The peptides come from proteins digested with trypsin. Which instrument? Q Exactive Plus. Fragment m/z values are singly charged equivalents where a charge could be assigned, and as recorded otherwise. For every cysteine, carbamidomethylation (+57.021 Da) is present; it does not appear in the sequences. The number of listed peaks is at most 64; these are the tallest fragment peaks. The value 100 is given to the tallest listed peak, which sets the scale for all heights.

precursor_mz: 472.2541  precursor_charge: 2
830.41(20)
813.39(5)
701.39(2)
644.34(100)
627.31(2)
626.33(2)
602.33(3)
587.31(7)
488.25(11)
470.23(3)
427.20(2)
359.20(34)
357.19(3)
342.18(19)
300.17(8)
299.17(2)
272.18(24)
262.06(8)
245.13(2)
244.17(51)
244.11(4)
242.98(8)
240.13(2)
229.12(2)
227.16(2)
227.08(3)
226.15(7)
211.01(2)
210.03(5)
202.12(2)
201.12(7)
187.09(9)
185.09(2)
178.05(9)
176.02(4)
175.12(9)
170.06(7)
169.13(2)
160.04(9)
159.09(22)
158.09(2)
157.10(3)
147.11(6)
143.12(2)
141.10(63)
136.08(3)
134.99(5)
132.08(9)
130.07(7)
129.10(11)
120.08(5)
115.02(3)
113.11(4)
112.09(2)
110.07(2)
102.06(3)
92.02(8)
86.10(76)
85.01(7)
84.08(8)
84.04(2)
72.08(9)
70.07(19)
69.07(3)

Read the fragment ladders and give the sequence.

The precursor, m/z 472.2541 with charge state 2+, has neutral mass 942.494 Da.

y series from the C-terminal end, starting value H2O + H+ (19.018):
y1 175.12: +156.10 = R
y3 359.20: +184.08 = a gap consistent with P + S
y4 488.25: +129.05 = E
y5 587.31: +99.06 = V
y6 644.34: +57.03 = G
y7 830.41: +186.07 = W
End of the y ladder to MH+: 113.09 = L/I

Here is the b series, read from the N-terminus and starting from a proton (1.007):
b2 300.17: +299.16 = a gap consistent with L/I + W
b3 357.19: +57.02 = G

So far the sequence reads LWGVE[184.08]R, with masses in place of the unread parts. L stands for leucine or isoleucine, which have the same mass.

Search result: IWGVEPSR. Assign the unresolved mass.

The gap of 184.08 is PS, calculated 184.085.
Total: 942.492 Da calculated, 942.494 Da from the precursor.

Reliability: high, 99%
Fragment matches: {"70.07": "Imm-P", "72.08": "Imm-V", "84.04": "Imm-E-H2O", "86.10": "Imm-L/I", "102.06": "Imm-E", "112.09": "Imm-R-NH3", "129.10": "internal GV-CO", "157.10": "internal GV", "158.09": "y1-NH3+", "159.09": "Imm-W", "175.12": "y1+", "185.09": "internal PS", "201.12": "internal VE-CO", "229.12": "internal VE", "272.18": "a2+", "300.17": "b2+", "342.18": "y3-NH3+", "357.19": "b3+", "359.20": "y3+", "470.23": "y4-H2O+", "488.25": "y4+", "587.31": "y5+", "626.33": "y6-H2O+", "627.31": "y6-NH3+", "644.34": "y6+", "813.39": "y7-NH3+", "830.41": "y7+"}